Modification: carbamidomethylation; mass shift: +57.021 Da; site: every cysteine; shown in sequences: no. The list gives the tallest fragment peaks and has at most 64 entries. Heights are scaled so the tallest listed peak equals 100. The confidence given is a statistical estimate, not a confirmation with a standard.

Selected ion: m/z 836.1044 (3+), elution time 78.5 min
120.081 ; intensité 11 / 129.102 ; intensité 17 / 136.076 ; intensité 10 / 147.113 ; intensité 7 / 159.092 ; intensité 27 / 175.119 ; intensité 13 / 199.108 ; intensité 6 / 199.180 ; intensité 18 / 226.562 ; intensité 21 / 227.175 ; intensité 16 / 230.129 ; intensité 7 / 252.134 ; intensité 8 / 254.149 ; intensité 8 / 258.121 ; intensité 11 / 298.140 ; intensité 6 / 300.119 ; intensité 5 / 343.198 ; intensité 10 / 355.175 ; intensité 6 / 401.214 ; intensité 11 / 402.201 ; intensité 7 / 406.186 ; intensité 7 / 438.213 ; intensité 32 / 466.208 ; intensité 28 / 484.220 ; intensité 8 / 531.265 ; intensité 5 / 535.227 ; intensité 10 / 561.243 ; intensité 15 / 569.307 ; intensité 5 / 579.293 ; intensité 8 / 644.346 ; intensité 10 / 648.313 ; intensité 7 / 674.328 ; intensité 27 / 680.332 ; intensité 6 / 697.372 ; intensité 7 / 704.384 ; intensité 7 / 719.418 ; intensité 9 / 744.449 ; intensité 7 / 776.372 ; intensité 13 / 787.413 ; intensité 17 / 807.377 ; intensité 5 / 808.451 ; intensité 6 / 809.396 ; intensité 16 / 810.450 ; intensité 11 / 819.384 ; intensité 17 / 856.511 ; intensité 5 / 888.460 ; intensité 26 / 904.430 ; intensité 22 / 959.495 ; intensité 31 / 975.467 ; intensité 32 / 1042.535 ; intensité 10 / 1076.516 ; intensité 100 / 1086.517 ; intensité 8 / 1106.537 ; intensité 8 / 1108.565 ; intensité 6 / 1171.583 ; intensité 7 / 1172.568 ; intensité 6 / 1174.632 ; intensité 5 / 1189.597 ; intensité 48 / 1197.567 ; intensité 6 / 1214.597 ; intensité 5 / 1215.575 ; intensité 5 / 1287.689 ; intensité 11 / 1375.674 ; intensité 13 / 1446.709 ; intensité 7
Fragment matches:
120.081  imm(F)
175.119  y1+
199.180  a2+
227.175  b2+
401.214  y3+
561.243  y4+
644.346  b12++
674.328  y5+
744.449  b6+
787.413  y6+
888.460  y7+
959.495  y8+
1042.535  y9-CH4SO+
1106.537  y9+
1287.689  b12+
Proposed peptide: LLLM(ox)TRPAFGGNLM(ox)ATIICPER
Estimated probability: 0.99
Monoisotopic mass: 2505.2906 Da | Explained intensity: 26% | Backbone bonds with an ion: 11 of 21 | Protein: Electron transfer flavoprotein, alpha subunit (Ferpe_1162, H9UCL8) | Residues: 129-150 | Precursor neutral mass: 2505.291 Da

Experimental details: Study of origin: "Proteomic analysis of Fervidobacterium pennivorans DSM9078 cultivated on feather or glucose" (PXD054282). Organism(s): Fervidobacterium pennivorans DSM 9078. Recorded for this sample: strain: DSM 9078; genome: CP003260. Protease: trypsin. The spectra were recorded on Orbitrap Exploris 480.